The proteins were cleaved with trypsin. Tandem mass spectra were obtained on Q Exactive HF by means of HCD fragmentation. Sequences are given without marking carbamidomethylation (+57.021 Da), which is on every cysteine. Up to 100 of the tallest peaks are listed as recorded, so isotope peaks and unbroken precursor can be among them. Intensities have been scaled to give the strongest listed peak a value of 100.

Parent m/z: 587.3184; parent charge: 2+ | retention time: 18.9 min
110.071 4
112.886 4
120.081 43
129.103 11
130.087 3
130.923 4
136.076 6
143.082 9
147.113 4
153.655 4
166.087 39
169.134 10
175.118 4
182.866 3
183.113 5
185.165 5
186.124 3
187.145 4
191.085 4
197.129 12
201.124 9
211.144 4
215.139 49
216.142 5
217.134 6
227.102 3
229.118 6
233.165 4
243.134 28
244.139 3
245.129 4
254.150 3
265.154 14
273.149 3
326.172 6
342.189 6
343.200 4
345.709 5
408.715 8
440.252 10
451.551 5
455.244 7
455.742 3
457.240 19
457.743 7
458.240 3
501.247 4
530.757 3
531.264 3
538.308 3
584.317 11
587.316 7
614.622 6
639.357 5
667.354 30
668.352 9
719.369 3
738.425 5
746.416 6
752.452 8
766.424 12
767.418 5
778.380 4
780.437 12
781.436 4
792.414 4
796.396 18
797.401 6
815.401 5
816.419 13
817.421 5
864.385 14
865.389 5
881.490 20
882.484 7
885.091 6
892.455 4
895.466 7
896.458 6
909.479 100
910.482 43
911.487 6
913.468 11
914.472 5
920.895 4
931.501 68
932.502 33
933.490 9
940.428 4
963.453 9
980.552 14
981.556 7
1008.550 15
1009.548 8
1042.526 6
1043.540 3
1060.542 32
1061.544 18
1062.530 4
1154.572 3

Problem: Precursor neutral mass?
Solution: 1172.622 Da; that is (m/z − 1.00728) times 2.

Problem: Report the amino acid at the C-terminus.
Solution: Phenylalanine, i.e. F.

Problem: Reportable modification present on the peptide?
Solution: No, there is none to report.

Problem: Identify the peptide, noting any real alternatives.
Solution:
  IEGQRPVEVF (prob. 99%)

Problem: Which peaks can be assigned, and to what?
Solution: 909.479 = b8 | 931.501 = y8 | 215.139 = a2 | 910.482 = b8 iso1 | 120.081 = immonium F | 166.087 = y1 | 932.502 = y8 iso1 | 1060.542 = y9 | 243.134 = b2 | 881.490 = a8 | 1061.544 = y9 iso1 | 1008.550 = b9 | 980.552 = a9 | 265.154 = y2 | 780.437 = b7 | 197.129 = int(PV) | 584.317 = b5 | 169.134 = int(PV-CO) | 201.124 = int(VE-CO) | 1009.548 = b9 iso1 | 587.316 = precursor(2+) | 981.556 = a9 iso1 | 455.244 = b8(2+) | 911.487 = b8 iso2 | 326.172 = int(PVE) | 229.118 = int(VE) | 746.416 = y6 | 1042.526 = y9-H2O | 342.189 = int(GQR) | 216.142 = a2 iso1 | 892.455 = b8-NH3 | 781.436 = b7 iso1 | 244.139 = b2 iso1 | 455.742 = b8(2+) iso1

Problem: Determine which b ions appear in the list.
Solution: b2, b5, b7, b8 and b9.